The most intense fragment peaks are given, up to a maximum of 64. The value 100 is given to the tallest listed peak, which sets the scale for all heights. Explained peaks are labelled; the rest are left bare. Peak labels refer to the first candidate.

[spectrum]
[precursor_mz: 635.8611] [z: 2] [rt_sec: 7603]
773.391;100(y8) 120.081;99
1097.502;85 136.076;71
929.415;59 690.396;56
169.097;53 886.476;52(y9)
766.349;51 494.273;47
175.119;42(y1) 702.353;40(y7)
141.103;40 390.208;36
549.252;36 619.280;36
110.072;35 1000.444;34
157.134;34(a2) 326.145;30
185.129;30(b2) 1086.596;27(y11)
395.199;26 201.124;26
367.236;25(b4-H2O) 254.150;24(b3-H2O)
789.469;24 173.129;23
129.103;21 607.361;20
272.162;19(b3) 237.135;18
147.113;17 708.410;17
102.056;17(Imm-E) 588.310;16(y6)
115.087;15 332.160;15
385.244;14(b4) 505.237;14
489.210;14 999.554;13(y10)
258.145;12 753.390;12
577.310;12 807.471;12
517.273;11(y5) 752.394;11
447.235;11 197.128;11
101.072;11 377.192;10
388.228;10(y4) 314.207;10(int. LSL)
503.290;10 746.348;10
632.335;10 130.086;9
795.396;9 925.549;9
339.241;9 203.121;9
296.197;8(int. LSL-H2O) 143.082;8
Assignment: ALSLLANAEAAAR
Probability correct: 99%
Lower-ranked matches: none
Mods: none
Elemental formula: C54H95N17O18
Calculated monoisotopic mass: 1269.7041 Da
Mass error: +2.8 ppm
Matched intensity: 29%
Bonds covered: 9 of 12
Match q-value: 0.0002
Order taken from the database: A1-L2

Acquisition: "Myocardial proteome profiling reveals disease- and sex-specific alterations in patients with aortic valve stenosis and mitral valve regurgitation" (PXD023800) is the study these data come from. Material from Homo sapiens was analysed. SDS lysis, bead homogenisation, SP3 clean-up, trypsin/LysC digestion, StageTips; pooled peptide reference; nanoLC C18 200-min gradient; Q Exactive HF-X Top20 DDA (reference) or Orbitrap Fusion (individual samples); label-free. Sample details: run type: pooled QC; method: Q Exactive HF-X, label-free data-dependent acquisition, unfractionated. Digestion: trypsin. Which fragmentation method? HCD.